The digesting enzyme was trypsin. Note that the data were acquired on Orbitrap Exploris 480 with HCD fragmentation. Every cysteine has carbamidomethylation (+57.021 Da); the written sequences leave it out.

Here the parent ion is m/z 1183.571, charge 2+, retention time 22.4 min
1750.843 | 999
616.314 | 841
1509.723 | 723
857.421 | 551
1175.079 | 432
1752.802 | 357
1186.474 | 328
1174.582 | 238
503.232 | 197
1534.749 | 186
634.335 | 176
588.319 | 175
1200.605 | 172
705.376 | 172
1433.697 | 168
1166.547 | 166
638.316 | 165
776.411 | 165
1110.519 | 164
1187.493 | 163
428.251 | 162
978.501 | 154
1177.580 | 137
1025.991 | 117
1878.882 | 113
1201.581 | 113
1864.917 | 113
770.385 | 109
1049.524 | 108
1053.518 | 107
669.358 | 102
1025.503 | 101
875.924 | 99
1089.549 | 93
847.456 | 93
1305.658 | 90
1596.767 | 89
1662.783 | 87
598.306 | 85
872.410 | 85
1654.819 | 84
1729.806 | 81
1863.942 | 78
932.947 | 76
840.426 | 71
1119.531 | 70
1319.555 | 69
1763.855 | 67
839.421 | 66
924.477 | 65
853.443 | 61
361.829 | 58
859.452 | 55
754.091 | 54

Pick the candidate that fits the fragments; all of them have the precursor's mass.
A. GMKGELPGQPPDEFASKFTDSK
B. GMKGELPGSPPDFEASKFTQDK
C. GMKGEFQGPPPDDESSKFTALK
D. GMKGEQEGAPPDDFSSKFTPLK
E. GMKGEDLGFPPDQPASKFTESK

Result: B, GMKGELPGSPPDFEASKFTQDK. Totals of matched b and y ions: 10 for A, 18 for B, 5 for C, 5 for D and 5 for E.

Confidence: 99%
Marked peaks: {"638.316": "y5", "853.443": "y7", "924.477": "y8", "1053.518": "y9", "1200.605": "y10", "1509.723": "y13", "1596.767": "y14", "1750.843": "y16", "875.924": "y16²⁺", "1863.942": "y17", "1025.503": "y19²⁺", "1089.549": "y20²⁺", "503.232": "b5", "616.314": "b6", "770.385": "b8", "857.421": "b9", "1166.547": "b12", "1110.519": "b21²⁺", "598.306": "b6-H2O", "839.421": "b9-H2O", "588.319": "a6", "1174.582": "precursor-H2O²⁺", "1175.079": "precursor-NH3²⁺", "428.251": "internal-KGEL", "840.426": "b9-H2O M+1"}
Looks chimeric with: METQDTQTQQQAMAAAGGITMR (2+, m/z 1184.54): y6 634.335, y7 705.376, y8 776.411, y11 1049.524, y12 1177.580, b11 1319.555, y14 1433.697, y15 1534.749, y17 1763.855, y18 1878.882